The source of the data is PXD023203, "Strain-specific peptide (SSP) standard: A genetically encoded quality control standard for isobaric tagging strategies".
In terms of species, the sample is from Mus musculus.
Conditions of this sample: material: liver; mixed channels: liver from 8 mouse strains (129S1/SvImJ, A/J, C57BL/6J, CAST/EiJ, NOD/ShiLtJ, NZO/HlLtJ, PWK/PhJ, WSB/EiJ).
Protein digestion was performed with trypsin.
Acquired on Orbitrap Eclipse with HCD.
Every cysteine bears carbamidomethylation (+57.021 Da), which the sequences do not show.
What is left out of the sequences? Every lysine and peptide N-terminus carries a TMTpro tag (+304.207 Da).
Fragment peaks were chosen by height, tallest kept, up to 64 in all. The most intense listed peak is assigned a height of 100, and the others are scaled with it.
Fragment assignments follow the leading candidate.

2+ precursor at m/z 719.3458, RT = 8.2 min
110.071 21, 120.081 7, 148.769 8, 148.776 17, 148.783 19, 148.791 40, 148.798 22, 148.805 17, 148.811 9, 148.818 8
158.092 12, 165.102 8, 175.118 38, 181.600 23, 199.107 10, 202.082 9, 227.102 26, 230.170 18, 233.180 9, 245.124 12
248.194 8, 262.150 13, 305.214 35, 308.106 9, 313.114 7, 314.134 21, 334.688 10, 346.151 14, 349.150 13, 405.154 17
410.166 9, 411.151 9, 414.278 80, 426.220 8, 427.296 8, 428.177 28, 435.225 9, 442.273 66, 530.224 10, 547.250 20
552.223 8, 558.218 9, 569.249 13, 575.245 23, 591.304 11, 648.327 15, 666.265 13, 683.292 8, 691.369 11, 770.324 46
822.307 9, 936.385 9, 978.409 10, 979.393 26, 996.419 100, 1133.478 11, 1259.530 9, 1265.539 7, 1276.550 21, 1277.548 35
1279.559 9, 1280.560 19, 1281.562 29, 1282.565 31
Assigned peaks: [(175.12, "y1 +R"), (262.15, "y2 +S"), (569.25, "y4 +FC"), (683.29, "y5 +N"), (770.32, "y6 +S"), (996.42, "y8 +PE"), (442.27, "b1 +H"), (435.23, "b5²⁺"), (158.09, "y1-NH3"), (245.12, "y2-NH3"), (405.15, "y3-NH3"), (552.22, "y4-NH3"), (666.27, "y5-NH3"), (978.41, "y8-H2O"), (979.39, "y8-NH3"), (426.22, "b5-H2O²⁺"), (414.28, "a1"), (199.11, "int PE-CO"), (202.08, "int SN"), (227.10, "int PE"), (308.11, "int FC"), (314.13, "int PES"), (349.15, "int SNF"), (428.18, "int PESN"), (575.25, "int PESNF"), (110.07, "imm H"), (120.08, "imm F"), (305.21, "tag ion")]
Ranked matches: {"HPESNFCSR": 0.99}
Modifications: only the fixed ones
Formula: C54[13C]7H93N17[15N]2O19S
Calculated mass: 1436.6791 Da
Explained intensity: 56%
Source protein: Alcohol dehydrogenase 1 (Adh1, P00329)
Observed mass: 1436.677 Da